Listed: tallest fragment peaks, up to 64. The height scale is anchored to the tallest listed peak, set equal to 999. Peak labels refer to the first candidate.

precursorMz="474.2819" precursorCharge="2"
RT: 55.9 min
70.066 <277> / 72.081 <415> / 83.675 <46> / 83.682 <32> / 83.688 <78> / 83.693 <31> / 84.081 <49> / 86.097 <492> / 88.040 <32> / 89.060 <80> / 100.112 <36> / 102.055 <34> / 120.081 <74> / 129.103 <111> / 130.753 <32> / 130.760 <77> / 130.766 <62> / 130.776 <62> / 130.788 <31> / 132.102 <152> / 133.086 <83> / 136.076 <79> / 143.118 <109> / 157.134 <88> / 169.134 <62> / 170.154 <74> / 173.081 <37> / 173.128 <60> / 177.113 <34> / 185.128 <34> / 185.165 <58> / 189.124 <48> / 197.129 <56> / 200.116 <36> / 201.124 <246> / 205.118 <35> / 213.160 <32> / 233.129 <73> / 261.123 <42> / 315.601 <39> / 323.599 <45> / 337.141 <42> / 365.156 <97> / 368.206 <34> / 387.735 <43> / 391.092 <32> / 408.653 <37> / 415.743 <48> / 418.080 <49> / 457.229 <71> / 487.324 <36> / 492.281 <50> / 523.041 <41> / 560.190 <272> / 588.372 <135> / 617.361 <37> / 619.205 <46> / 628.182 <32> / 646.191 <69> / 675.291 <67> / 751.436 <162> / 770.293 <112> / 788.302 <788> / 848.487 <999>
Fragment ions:
- immonium P, 70.066
- immonium V, 72.081
- immonium K-NH3, 84.081
- immonium L/I, 86.097
- y1, 132.102
- immonium Y, 136.076
- a2, 169.134
- b2, 197.129
- internal PY-CO, 233.129
- internal PY, 261.123
- y7-H2O(2+), 415.743
- y4, 487.324
- internal YTKV, 492.281
- y5, 588.372
- y6, 751.436
- y7, 848.487
Assignment: VPYTKVQL, probability 0.98
Modified residues: none
Molecular formula: C45H74N10O12
Error: +0.5 ppm
Bond coverage: 5 of 7
Stretches of unproven order: K5-Q7

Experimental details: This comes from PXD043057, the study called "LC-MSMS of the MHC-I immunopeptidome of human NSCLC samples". Species sampled: Homo sapiens. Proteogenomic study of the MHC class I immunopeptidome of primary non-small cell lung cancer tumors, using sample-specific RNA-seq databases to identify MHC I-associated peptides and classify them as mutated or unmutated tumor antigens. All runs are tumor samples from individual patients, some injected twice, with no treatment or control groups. The sample: material: lung tumor tissue; clinical group: non-small cell lung carcinoma; extract: MHC class I immunoprecipitation (W6/32), eluted peptides. A protease was not used on the sample before the peptides were measured. Run on orbitrap.